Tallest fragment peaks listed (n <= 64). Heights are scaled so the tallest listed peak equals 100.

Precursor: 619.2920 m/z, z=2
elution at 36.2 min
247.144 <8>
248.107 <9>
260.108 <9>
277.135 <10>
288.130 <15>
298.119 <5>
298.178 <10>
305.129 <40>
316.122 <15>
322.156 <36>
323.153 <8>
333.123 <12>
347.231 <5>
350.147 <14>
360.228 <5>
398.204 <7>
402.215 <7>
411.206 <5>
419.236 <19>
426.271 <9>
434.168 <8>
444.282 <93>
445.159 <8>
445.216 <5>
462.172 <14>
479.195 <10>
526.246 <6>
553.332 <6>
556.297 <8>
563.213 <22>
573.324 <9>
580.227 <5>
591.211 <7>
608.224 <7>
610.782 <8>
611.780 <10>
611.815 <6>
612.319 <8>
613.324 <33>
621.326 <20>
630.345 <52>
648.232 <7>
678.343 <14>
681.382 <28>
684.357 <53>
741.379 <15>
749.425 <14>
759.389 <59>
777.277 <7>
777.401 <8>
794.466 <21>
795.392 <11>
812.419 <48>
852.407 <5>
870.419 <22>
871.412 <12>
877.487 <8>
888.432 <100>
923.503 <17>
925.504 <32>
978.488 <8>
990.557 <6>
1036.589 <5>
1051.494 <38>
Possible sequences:
1. WYEQ(+0.98)GEPLSK: firm
Mods: deamidation on Q4 | Formula: C57H80N12O19 | Monoisotopic mass: 1236.5663 Da | Error: +2.6 ppm | Intensity explained: 50% | Bond coverage: 7 of 9 | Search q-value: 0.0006 | Measured neutral mass: 1236.569 Da
Annotation: 298.178 -> int PLS; 322.156 -> a2; 347.231 -> y3; 350.147 -> b2; 426.271 -> y4-H2O; 444.282 -> y4; 445.159 -> int EQ(+0.98)GE; 479.195 -> b3; 526.246 -> y9++; 556.297 -> y5-NH3; 573.324 -> y5; 591.211 -> b4-NH3; 610.782 -> prec-NH3++; 613.324 -> y6-NH3; 630.345 -> y6; 648.232 -> b5-NH3; 741.379 -> y7-H2O; 759.389 -> y7; 777.277 -> b6-NH3; 870.419 -> y8-H2O; 871.412 -> y8-NH3; 888.432 -> y8; 1051.494 -> y9

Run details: Sample origin: Adineta vaga. Sample conditions: material: whole animal soluble protein extract. Enzyme used for proteolysis: trypsin. The mass spectrometer used for acquisition was timsTOF Pro.